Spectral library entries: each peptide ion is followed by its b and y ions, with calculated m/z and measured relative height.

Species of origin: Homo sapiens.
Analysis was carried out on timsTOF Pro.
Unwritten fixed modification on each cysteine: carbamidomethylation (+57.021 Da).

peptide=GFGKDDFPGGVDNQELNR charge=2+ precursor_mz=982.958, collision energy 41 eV
505.241 / 426 = b5
620.267 / 410 = b6
767.336 / 1000 = b7
773.390 / 754 = y6
888.417 / 426 = y7
1077.500 / 344 = b11
1198.581 / 492 = y11
1345.650 / 869 = y12

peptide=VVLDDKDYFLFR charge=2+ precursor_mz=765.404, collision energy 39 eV
199.144 / 81 = b2
312.228 / 203 = b3
322.187 / 210 = y2
427.255 / 216 = b4
435.271 / 374 = y3
542.282 / 188 = b5
582.340 / 172 = y4
670.377 / 58 = b6
745.403 / 1000 = y5
785.404 / 117 = b7
860.430 / 862 = y6
948.467 / 86 = b8
988.525 / 524 = y7
1095.536 / 64 = b9
1103.552 / 210 = y8
1208.620 / 71 = b10
1218.579 / 407 = y9
1331.663 / 247 = y10
1355.688 / 12 = b11
1430.731 / 29 = y11

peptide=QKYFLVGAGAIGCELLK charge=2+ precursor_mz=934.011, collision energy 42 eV
257.161 / 183 = b2
260.197 / 366 = y2
420.224 / 1000 = b3
567.293 / 634 = b4
662.354 / 930 = y5
680.377 / 916 = b5
719.376 / 141 = y6
779.445 / 901 = b6
832.460 / 774 = y7
836.466 / 197 = b7
903.497 / 282 = y8
907.504 / 958 = b8
960.518 / 774 = y9
964.525 / 690 = b9
1031.555 / 620 = y10
1035.562 / 141 = b10
1088.577 / 873 = y11
1148.646 / 634 = b11
1187.645 / 366 = y12
1300.729 / 380 = y13

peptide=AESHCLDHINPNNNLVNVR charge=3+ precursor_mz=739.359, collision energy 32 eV
388.230 / 618 = y3
407.163 / 160 = b7++
425.178 / 410 = b4
475.693 / 465 = b8++
487.299 / 347 = y4
520.286 / 931 = y9++
532.235 / 1000 = b9++
577.307 / 792 = y10++
585.209 / 424 = b5
589.256 / 958 = b10++
600.383 / 500 = y5
694.804 / 569 = b12++
698.293 / 528 = b6
714.426 / 479 = y6
813.320 / 618 = b7
816.434 / 528 = y14++
828.469 / 278 = y7
896.450 / 465 = y15++
942.512 / 215 = y8
950.378 / 292 = b8
1021.479 / 354 = b18++
1039.564 / 424 = y9
1153.607 / 417 = y10
1177.505 / 139 = b10

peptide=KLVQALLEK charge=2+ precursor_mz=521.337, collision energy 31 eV
242.186 / 628 = b2
276.155 / 277 = y2
341.255 / 350 = b3
389.239 / 1000 = y3
469.313 / 503 = b4
502.324 / 569 = y4
540.350 / 328 = b5
573.361 / 540 = y5
653.434 / 518 = b6
701.419 / 664 = y6
766.519 / 577 = b7
800.488 / 372 = y7
913.572 / 350 = y8

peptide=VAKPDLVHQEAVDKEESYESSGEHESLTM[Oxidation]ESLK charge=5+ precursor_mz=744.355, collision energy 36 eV
260.197 / 581 = y2
347.229 / 500 = y3
396.261 / 371 = b4
494.782 / 1000 = b9++
511.287 / 387 = b5
559.304 / 468 = b10++
594.822 / 468 = b11++
595.790 / 661 = y10++
623.307 / 89 = y5
624.372 / 210 = b6
644.356 / 508 = b12++
660.311 / 516 = y11++
701.870 / 564 = b13++
723.440 / 371 = b7
724.355 / 347 = y6
765.917 / 686 = b14++
775.854 / 693 = y14++
837.439 / 379 = y7
840.375 / 427 = y15++
860.499 / 395 = b8
921.907 / 532 = y16++
924.471 / 298 = y8
965.423 / 282 = y17++
1029.944 / 427 = y18++
1053.513 / 81 = y9
1094.465 / 427 = y19++
1117.600 / 250 = b10
1188.637 / 314 = b11
1190.572 / 403 = y10
1265.561 / 177 = y22++
1397.644 / 298 = b25++
1463.668 / 290 = y13
1550.700 / 177 = y14

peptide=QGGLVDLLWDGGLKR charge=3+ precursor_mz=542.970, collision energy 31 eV
243.109 / 264 = b3
265.674 / 251 = y5++
323.188 / 248 = y6++
356.193 / 199 = b4
416.227 / 267 = y7++
472.769 / 228 = y8++
473.319 / 196 = y4
529.311 / 257 = y9++
530.341 / 460 = y5
570.288 / 180 = b6
586.825 / 215 = y10++
636.359 / 106 = y11++
645.368 / 1000 = y6
683.372 / 219 = b7
749.922 / 158 = y14++
796.456 / 32 = b8
831.447 / 392 = y7
944.531 / 96 = y8
1057.615 / 87 = y9

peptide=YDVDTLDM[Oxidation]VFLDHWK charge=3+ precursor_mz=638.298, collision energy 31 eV
279.098 / 321 = b2
333.192 / 423 = y2
470.251 / 583 = y3
493.193 / 397 = b4
585.278 / 276 = y4
594.241 / 545 = b5
603.784 / 353 = y9++
660.326 / 404 = y10++
698.362 / 404 = y5
707.325 / 301 = b6
710.850 / 1000 = y11++
768.364 / 378 = y12++
817.898 / 417 = y13++
822.352 / 397 = b7
845.430 / 404 = y6
875.411 / 532 = y14++
944.499 / 64 = y7
969.387 / 64 = b8
1091.534 / 179 = y8
1206.561 / 141 = y9
1535.720 / 295 = y12

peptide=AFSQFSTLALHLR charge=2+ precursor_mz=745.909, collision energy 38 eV
219.113 / 195 = b2
288.203 / 465 = y2
306.145 / 169 = b3
425.262 / 902 = y3
434.203 / 186 = b4
538.346 / 562 = y4
581.272 / 192 = b5
609.383 / 1000 = y5
668.304 / 118 = b6
722.467 / 642 = y6
769.352 / 98 = b7
823.515 / 784 = y7
882.436 / 35 = b8
910.547 / 926 = y8
953.473 / 121 = b9
1057.615 / 432 = y9
1185.674 / 124 = y10
1272.706 / 254 = y11

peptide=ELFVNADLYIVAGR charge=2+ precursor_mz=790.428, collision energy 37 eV
243.134 / 428 = b2
303.178 / 791 = y3
390.202 / 517 = b3
402.246 / 1000 = y4
515.330 / 934 = y5
603.314 / 253 = b5
678.393 / 527 = y6
791.477 / 319 = y7
906.504 / 505 = y8
977.541 / 286 = y9
1091.584 / 494 = y10
1190.653 / 110 = y11
1337.721 / 110 = y12